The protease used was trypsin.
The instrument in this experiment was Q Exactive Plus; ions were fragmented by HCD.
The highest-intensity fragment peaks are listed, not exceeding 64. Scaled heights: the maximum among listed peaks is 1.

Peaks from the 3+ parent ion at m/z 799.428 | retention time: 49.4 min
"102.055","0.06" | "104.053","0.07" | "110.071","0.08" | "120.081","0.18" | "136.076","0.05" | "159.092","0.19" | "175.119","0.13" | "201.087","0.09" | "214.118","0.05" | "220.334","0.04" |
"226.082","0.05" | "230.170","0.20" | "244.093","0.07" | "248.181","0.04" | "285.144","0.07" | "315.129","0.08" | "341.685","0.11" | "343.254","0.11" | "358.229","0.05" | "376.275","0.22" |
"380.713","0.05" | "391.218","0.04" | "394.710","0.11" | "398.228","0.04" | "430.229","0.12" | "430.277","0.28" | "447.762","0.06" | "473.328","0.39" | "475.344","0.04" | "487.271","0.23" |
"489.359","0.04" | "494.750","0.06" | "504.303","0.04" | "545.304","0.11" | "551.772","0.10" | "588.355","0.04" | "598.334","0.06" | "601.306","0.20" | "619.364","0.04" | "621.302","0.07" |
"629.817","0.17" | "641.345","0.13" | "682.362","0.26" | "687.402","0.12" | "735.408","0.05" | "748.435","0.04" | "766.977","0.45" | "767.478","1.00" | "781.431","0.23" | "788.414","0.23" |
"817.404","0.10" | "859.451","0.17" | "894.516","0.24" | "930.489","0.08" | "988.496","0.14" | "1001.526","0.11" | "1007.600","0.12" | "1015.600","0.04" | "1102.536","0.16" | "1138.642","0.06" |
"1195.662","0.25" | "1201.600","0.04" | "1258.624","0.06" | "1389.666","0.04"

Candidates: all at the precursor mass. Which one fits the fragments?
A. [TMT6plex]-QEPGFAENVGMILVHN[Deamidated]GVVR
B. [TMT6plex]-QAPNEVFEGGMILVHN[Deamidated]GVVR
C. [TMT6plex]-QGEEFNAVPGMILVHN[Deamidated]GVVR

A, namely [TMT6plex]-QEPGFAENVGMILVHN[Deamidated]GVVR. Matching the b and y ions to the spectrum gives 24 for A, 18 for B and 18 for C.

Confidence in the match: near certain
Fragment assignments:
- y4, 430.277
- y6, 682.362
- y11, 1195.662
- y8, 894.516
- b2, 487.271
- y7, 781.431
- b5, 788.414
- whole tag, 230.170
- imm F, 120.081
- b6, 859.451
- b8, 1102.536
- b7, 988.496
- y1, 175.119
- b4, 641.345
- y9, 1007.600
- y6 2+, 341.685
- y5, 545.304
- internal AE, 201.087
- imm H, 110.071
- internal AEN, 315.129
- imm M, 104.053
- internal EN, 244.093
- b10, 1258.624
- y8 2+, 447.762
- y10, 1138.642
- imm E, 102.055
- y11 2+, 598.334
- b1, 358.229
- internal NV, 214.118
- internal EN-H2O, 226.082
- y7 2+, 391.218
- b9, 1201.600
- y9 2+, 504.303
- b11, 1389.666